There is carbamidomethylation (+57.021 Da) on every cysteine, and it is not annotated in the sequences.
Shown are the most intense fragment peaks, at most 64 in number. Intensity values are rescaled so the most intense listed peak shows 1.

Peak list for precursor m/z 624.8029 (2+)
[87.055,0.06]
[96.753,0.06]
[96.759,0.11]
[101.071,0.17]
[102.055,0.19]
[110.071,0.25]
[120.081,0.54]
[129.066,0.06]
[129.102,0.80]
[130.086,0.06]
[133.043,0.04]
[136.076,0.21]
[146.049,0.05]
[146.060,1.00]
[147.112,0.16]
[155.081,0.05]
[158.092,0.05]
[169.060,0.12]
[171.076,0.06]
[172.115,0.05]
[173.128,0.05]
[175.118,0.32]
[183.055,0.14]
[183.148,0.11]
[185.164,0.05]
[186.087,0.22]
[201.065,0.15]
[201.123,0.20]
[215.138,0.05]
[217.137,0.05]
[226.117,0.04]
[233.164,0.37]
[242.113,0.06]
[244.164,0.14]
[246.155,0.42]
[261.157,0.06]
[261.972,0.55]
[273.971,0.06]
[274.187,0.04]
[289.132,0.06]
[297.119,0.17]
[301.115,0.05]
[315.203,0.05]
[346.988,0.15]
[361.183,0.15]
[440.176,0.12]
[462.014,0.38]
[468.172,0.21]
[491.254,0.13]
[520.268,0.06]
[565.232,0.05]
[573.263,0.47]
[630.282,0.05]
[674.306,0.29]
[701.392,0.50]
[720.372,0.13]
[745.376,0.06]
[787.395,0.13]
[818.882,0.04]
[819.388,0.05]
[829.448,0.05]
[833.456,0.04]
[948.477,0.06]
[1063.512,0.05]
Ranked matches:
* ANDDLNNAFVR - near certain
Monoisotopic mass: 1247.5895 Da | Mass error: +1.4 ppm | Share of listed intensity explained: 16% | Cleavages seen: 6 of 10 | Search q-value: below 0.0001 | From protein: VHS domain-containing protein (TRIADDRAFT_63602, B3RMS9) | Position in protein: 299-309 | Observed mass: 1247.591 Da | Stretches of unproven order: A1-N2, N6-F9
Explained peaks:
[87.055,0.06] = imm N
[96.753,0.06] = ?
[96.759,0.11] = ?
[101.071,0.17] = ?
[102.055,0.19] = ?
[110.071,0.25] = ?
[120.081,0.54] = imm F
[129.066,0.06] = ?
[129.102,0.80] = ?
[130.086,0.06] = ?
[133.043,0.04] = ?
[136.076,0.21] = ?
[146.049,0.05] = ?
[146.060,1.00] = ?
[147.112,0.16] = ?
[155.081,0.05] = ?
[158.092,0.05] = a2
[169.060,0.12] = b2-17
[171.076,0.06] = ?
[172.115,0.05] = ?
[173.128,0.05] = ?
[175.118,0.32] = y1
[183.055,0.14] = ?
[183.148,0.11] = ?
[185.164,0.05] = ?
[186.087,0.22] = b2
[201.065,0.15] = ?
[201.123,0.20] = ?
[215.138,0.05] = ?
[217.137,0.05] = ?
[226.117,0.04] = ?
[233.164,0.37] = ?
[242.113,0.06] = ?
[244.164,0.14] = ?
[246.155,0.42] = ?
[261.157,0.06] = ?
[261.972,0.55] = ?
[273.971,0.06] = ?
[274.187,0.04] = y2
[289.132,0.06] = ?
[297.119,0.17] = ?
[301.115,0.05] = b3
[315.203,0.05] = ?
[346.988,0.15] = ?
[361.183,0.15] = ?
[440.176,0.12] = ?
[462.014,0.38] = ?
[468.172,0.21] = ?
[491.254,0.13] = ?
[520.268,0.06] = ?
[565.232,0.05] = ?
[573.263,0.47] = ?
[630.282,0.05] = ?
[674.306,0.29] = ?
[701.392,0.50] = ?
[720.372,0.13] = y6
[745.376,0.06] = ?
[787.395,0.13] = ?
[818.882,0.04] = ?
[819.388,0.05] = ?
[829.448,0.05] = ?
[833.456,0.04] = y7
[948.477,0.06] = y8
[1063.512,0.05] = y9

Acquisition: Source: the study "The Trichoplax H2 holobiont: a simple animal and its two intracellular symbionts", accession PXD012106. Sample organism: Trichoplax sp. H2. Sample conditions: material: whole animals. Proteolysis: trypsin. Tandem mass spectra were obtained on Q Exactive by means of HCD fragmentation.